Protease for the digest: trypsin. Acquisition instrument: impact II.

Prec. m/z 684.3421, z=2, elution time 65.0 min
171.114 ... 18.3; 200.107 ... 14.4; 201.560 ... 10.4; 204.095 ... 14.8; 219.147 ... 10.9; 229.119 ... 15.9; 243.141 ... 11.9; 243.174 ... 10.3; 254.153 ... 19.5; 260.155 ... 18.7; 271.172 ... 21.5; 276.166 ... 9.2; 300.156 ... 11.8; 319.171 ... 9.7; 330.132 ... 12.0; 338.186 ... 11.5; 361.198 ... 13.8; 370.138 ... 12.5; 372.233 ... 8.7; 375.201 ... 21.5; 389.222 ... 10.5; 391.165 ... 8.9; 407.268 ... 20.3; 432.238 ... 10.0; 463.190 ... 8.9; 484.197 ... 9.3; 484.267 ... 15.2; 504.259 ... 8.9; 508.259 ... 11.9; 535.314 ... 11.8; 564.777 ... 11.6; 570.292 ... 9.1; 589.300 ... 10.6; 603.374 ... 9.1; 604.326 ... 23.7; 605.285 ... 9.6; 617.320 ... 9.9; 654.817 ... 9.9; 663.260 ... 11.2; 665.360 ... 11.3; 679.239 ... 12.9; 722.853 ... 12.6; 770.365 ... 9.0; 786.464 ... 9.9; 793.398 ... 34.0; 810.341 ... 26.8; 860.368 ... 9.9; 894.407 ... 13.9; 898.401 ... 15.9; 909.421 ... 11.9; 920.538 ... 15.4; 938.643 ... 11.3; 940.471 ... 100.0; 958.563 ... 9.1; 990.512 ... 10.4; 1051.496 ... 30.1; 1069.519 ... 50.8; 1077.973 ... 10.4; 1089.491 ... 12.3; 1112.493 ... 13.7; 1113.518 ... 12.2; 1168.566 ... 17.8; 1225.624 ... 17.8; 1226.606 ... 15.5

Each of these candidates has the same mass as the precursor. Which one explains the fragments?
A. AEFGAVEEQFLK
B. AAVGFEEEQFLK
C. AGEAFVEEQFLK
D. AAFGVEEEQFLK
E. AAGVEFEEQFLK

The peptide is AAGVEFEEQFLK (E). The number of matched b and y ions is 3 for A, 5 for B, 3 for C, 4 for D and 8 for E.

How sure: near certain, 99%
What each peak is:
y3 407.268
y4 535.314
y6 793.398
y7 940.471
y8 1069.519
y9 1168.566
y10 1225.624
b3 200.107
y2-NH3 243.174
y8-H2O 1051.496